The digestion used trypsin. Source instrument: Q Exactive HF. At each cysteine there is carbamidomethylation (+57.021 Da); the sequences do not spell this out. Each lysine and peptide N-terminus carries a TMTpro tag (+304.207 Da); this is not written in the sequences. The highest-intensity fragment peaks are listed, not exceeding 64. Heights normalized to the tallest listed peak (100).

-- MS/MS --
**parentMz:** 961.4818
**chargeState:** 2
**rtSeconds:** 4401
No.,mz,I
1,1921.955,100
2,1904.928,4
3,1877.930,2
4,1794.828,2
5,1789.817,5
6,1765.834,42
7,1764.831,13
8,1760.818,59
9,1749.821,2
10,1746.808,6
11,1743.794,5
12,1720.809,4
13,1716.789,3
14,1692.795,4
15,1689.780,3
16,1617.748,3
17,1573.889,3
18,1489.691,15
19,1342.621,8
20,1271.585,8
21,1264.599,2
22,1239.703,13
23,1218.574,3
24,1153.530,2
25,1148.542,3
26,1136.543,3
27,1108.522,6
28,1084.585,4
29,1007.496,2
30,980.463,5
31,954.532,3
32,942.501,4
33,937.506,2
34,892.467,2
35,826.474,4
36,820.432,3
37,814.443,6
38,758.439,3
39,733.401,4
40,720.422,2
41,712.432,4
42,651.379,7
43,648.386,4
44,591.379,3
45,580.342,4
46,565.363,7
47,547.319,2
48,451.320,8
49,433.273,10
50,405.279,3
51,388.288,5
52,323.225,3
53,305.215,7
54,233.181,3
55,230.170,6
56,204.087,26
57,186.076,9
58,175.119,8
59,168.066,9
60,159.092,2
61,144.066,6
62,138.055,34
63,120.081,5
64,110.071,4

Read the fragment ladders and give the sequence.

Charge 2+ and m/z 961.4818 put the neutral mass of the precursor at 1920.949 Da.

y series, C-terminal end first, starting from the mass of water plus a proton (19.018):
y1 175.119: +156.101 = R
y(n) 547.319: +372.200 = unidentified residues
y(n) 733.401: +186.082 = W
y(n) 820.432: +87.031 = S
y(n) 980.463: +160.031 = C(+57.02)
y(n) 1108.522: +128.059 = Q
y(n) 1271.585: +163.063 = Y
y(n) 1342.621: +71.036 = A
y(n) 1489.691: +147.070 = F
Intact peptide (MH+) less the final y ion: 432.27 = Q with the terminal +304.21

In the b series, reading runs from the N-terminus and begins at a proton (1.007):
b1 433.273: +432.266 = Q with the terminal +304.21
b2 580.342: +147.069 = F
b3 651.379: +71.037 = A
b4 814.443: +163.064 = Y
b5 942.501: +128.058 = Q

That gives QFAYQCSW<gap 372.200>R; these steps do not settle the rest.

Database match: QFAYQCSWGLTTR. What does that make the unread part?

The gap of 372.200 is GLTT, calculated 372.201.
Total: 1920.948 Da calculated, 1920.949 Da from the precursor.

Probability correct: 99%
Marked peaks:
| m/z | ion |
|---|---|
| 175.12 | y1 |
| 547.32 | y5 |
| 733.40 | y6 |
| 820.43 | y7 |
| 980.46 | y8 |
| 1108.52 | y9 |
| 1271.59 | y10 |
| 1342.62 | y11 |
| 1489.69 | y12 |
| 433.27 | b1 |
| 580.34 | b2 |
| 651.38 | b3 |
| 814.44 | b4 |
| 942.50 | b5 |
| 405.28 | a1 |
| 1921.96 | p |
| 120.08 | F immonium |
| 159.09 | W immonium |
| 305.22 | whole tag |